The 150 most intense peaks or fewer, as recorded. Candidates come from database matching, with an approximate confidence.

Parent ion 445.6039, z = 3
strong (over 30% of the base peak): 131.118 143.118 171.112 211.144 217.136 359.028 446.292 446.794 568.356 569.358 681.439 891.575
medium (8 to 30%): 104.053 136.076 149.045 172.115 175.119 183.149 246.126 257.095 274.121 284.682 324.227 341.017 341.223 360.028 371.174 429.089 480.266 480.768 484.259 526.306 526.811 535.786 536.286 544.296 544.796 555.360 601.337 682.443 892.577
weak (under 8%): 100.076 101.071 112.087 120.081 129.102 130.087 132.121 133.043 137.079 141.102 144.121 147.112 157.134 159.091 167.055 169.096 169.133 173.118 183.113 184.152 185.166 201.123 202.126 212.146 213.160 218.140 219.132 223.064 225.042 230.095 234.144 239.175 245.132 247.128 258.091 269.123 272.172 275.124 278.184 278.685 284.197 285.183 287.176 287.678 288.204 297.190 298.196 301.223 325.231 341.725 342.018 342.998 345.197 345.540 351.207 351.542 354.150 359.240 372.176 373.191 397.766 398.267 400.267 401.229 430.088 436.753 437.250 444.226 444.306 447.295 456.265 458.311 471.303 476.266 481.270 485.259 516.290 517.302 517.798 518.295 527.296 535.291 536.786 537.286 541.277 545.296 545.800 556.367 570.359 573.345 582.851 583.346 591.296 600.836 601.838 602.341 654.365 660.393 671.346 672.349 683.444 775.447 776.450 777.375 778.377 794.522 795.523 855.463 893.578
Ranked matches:
1. AVLC[Carbamidomethyl]PILPAKPR	99%
Calculated mass: 1333.7904 Da
Mass error: -0.4 ppm
Matched intensity: 53%
Bond coverage: 10 of 11
Residues whose order the peaks leave open: A1-V2
Ion assignments: Imm-R-NH3 (112.087) | Imm-C(cam) (133.043) | internal PA-CO (141.102) | a2 (143.118) | a2 iso1 (144.121) | internal PA (169.096) | b2 (171.112) | y1 (175.119) | internal PI-CO (183.149) | internal PI-CO iso1 (184.152) | internal VL-CO (185.166) | internal PI (211.144) | internal PI iso1 (212.146) | internal VL (213.160) | internal C[Carbamidomethyl]P-CO (230.095) | internal LC[Carbamidomethyl]-CO (246.126) | internal LC[Carbamidomethyl]-CO iso1 (247.128) | internal C[Carbamidomethyl]P (258.091) | y2 (272.172) | internal LC[Carbamidomethyl] (274.121) | internal LC[Carbamidomethyl] iso1 (275.124) | b3 (284.197) | y5^2+ (284.682) | y5^2+ iso1 (285.183) | internal PAK (297.190) | internal PIL (324.227) | internal PIL iso1 (325.231) | y6^2+ (341.223) | y6^2+ iso1 (341.725) | y9^3+ (351.207) | y9^3+ iso1 (351.542) | internal LC[Carbamidomethyl]P (371.174) | internal LC[Carbamidomethyl]P iso1 (372.176) | internal VLC[Carbamidomethyl] (373.191) | y7^2+ (397.766) | y3 (400.267) | y4 (471.303) | internal LC[Carbamidomethyl]PI (484.259) | internal LC[Carbamidomethyl]PI iso1 (485.259) | y9-NH3^2+ (517.798) | y9-NH3^2+ iso1 (518.295) | y9^2+ (526.306) | y9^2+ iso1 (526.811) | b5 (541.277) | y5 (568.356) | y5 iso1 (569.358) | y5 iso2 (570.359) | y10^2+ (582.851) | b6 (654.365) | y6 (681.439) | y6 iso1 (682.443) | y6 iso2 (683.444) | y7 (794.522) | y7 iso1 (795.523) | y8 (891.575) | y8 iso1 (892.577) | y8 iso2 (893.578)

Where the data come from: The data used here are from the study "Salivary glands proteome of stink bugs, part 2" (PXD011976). This sample is of Nezara viridula origin. Sample conditions: material: salivary glands; sex and stage: mature female; extract: soluble protein extract, trypsin digest. Protein cleavage by trypsin. These spectra were measured on Q Exactive Plus.